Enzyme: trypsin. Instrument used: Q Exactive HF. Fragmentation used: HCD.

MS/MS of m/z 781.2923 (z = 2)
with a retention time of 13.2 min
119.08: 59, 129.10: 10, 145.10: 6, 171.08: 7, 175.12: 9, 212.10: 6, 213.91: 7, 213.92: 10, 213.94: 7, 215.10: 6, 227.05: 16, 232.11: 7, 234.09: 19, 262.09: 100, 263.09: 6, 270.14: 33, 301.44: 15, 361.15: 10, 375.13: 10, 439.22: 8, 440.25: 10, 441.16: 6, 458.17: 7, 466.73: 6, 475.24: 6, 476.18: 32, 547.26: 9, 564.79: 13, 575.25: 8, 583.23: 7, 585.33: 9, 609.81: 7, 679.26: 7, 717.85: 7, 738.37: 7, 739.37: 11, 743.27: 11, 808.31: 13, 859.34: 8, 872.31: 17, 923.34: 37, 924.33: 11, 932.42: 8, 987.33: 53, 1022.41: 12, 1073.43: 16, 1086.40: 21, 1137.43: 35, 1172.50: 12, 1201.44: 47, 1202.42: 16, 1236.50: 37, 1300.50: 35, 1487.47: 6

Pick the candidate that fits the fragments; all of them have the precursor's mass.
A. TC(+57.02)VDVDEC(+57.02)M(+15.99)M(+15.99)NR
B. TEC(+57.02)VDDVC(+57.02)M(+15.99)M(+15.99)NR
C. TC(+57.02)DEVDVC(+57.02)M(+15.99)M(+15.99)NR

Result: A, TC(+57.02)VDVDEC(+57.02)M(+15.99)M(+15.99)NR.

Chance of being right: 0.99
Matched peaks:
y1 +R	175.12
y4 +M(+15.99)M(+15.99)N	583.23
y5 +C(+57.02)	743.27
y6 +E	872.31
y7 +D	987.33
y8 +V	1086.40
y9 +D	1201.44
y10 +V	1300.50
b2 +TC(+57.02)	262.09
b3 +V	361.15
b4 +D	476.18
b5 +V	575.25
y5-64	679.26
y6-64	808.31
y7-64	923.34
y8-64	1022.41
y9-64	1137.43
y10-64	1236.50
b4-18	458.17
a2	234.09
a5	547.26
internal-VD	215.10
internal-C(+57.02)VD	375.13